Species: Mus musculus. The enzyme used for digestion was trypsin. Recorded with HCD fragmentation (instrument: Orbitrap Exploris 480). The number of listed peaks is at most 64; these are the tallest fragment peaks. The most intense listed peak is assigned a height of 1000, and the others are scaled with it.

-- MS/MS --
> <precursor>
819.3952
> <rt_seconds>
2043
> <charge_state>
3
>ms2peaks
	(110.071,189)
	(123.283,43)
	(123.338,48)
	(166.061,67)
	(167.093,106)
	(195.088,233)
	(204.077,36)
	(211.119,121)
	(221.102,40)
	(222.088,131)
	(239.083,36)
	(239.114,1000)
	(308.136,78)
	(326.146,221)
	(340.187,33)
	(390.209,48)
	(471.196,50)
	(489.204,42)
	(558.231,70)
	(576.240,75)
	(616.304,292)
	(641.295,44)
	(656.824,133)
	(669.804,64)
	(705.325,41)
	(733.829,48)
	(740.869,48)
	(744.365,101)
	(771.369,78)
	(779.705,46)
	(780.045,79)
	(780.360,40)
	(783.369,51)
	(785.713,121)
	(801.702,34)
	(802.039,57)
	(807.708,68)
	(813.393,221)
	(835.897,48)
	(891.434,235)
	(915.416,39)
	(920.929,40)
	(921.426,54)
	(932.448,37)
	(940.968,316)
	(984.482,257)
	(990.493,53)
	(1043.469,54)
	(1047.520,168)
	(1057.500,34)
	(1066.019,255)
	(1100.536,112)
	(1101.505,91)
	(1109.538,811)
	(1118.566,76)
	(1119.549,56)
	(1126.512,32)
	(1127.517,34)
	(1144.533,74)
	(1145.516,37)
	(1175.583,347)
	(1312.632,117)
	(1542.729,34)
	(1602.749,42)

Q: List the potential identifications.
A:
  THSYSPLETQHGAGVFQPESAGR (99%)

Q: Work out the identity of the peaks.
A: b(2) at 239.114 | y(21)(2+) at 1109.538 | y(12) at 1175.583 | y(18)(2+) at 940.968 | y(6) at 616.304 | y(19)(2+) at 984.482 | y(20)(2+) at 1066.019 | y(8) at 891.434 | int HG at 195.088 | prec-H2O(3+) at 813.393 | b(3) at 326.146 | immonium H at 110.071 | y(10) at 1047.520 | y(13)(2+) at 656.824 | a(2) at 211.119 | y(22)(3+) at 785.713 | y(13) at 1312.632 | y(11)-H2O at 1100.536 | int HG-CO at 167.093 | y(7) at 744.365 | y(15)(2+) at 771.369 | b(3)-H2O at 308.136 | y(11) at 1118.566 | b(5) at 576.240 | b(10) at 1144.533 | b(5)-H2O at 558.231 | b(12)(2+) at 669.804 | b(17)(2+) isotope at 921.426 | y(9) at 990.493 | b(15)(2+) at 783.369 | b(4)-H2O at 471.196 | y(4) at 390.209 | b(14)(2+) at 733.829 | y(16)(2+) at 835.897 | b(11)(2+) at 641.295 | b(4) at 489.204 | b(13)(2+) at 705.325 | b(17)(2+) at 920.929 | b(2)-H2O at 221.102 | b(8) at 915.416 | y(18)-NH3(2+) at 932.448 | y(20)-NH3(2+) at 1057.500 | b(10)-NH3 at 1127.517 | int PLE at 340.187 | b(10)-H2O at 1126.512